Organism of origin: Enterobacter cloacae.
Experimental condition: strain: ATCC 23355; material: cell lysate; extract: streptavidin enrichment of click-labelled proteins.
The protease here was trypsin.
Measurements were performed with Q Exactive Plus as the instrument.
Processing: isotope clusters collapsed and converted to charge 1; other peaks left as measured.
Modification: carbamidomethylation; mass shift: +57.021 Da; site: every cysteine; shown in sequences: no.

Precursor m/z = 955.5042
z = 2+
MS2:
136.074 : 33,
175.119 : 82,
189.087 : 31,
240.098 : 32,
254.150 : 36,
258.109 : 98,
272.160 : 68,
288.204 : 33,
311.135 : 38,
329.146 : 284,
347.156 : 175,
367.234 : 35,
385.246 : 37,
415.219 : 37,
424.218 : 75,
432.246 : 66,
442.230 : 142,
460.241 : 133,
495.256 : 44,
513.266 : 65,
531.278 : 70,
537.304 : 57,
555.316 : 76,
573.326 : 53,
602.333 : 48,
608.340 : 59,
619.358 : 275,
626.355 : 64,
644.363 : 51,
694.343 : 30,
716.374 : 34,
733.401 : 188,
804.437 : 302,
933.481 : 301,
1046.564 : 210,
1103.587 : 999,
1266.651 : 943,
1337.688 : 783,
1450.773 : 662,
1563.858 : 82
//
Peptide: STSAILAYGLEANPSFIR
Assignment confidence: 99%
Close rivals: nothing close
Error: -0.4 ppm | Explained intensity: 92% | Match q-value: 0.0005 | Residues the ladder does not order: S1-T2, S3-A4, P14-F16
Peak annotations:
m/z 136.07: imm(Y)
m/z 175.12: y1+
m/z 189.09: b2+
m/z 254.15: SAI-H2O internal
m/z 258.11: b3-H2O+
m/z 272.16: SAI internal
m/z 288.20: y2+
m/z 329.15: b4-H2O+
m/z 347.16: b4+
m/z 385.25: SAIL internal
m/z 432.25: a5+
m/z 442.23: b5-H2O+
m/z 460.24: b5+
m/z 555.32: b6-H2O+
m/z 573.33: b6+
m/z 602.33: y5-NH3+
m/z 619.36: y5+
m/z 626.36: b7-H2O+
m/z 644.36: b7+
m/z 716.37: y6-NH3+
m/z 733.40: y6+
m/z 804.44: y7+
m/z 933.48: y8+
m/z 1046.56: y9+
m/z 1103.59: y10+
m/z 1266.65: y11+
m/z 1337.69: y12+
m/z 1450.77: y13+
m/z 1563.86: y14+